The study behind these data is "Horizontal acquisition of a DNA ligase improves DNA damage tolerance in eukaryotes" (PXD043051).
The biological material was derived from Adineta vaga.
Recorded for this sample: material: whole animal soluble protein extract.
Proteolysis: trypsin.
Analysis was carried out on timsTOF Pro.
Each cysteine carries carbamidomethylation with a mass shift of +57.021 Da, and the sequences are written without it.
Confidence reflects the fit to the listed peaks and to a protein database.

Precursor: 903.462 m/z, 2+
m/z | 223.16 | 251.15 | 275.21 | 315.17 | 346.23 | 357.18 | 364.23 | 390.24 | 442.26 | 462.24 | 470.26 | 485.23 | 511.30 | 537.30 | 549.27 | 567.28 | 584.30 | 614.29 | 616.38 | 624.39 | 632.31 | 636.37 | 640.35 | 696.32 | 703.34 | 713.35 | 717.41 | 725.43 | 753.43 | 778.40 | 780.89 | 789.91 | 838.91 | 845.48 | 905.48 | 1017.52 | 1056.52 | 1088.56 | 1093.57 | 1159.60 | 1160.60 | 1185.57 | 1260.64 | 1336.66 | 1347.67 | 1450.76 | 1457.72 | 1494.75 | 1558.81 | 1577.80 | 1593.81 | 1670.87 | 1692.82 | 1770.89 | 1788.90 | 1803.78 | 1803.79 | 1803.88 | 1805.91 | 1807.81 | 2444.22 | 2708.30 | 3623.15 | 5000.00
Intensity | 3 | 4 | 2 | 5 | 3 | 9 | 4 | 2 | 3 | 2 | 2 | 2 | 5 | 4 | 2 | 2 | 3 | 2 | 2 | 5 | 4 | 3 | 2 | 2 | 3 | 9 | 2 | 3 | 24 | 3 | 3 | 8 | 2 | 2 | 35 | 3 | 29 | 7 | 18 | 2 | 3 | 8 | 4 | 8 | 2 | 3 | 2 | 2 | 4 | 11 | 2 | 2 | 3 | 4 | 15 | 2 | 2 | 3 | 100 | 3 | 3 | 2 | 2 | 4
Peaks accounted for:
y2 +KK: 275.21
y3 +D: 390.24
y4 +F: 537.30
y5 +V: 636.37
y9: 1093.57
y11 +NE: 1336.66
y13 +QL: 1577.80
y14 +D: 1692.82
b3 +LDQ: 357.18
b4 +L: 470.26
b5 +N: 584.30
b6 +E: 713.35
y13-NH3++: 780.89
b5-NH3: 567.28
b6-NH3: 696.32
a4: 442.26
precursor: 1805.91
Peptide: LDQLNEPTCVVFDKK
Est. probability: 99%
Competing matches: none close
Mods: only the fixed ones
Calculated mass: 1804.9029 Da
Matched intensity: 44%
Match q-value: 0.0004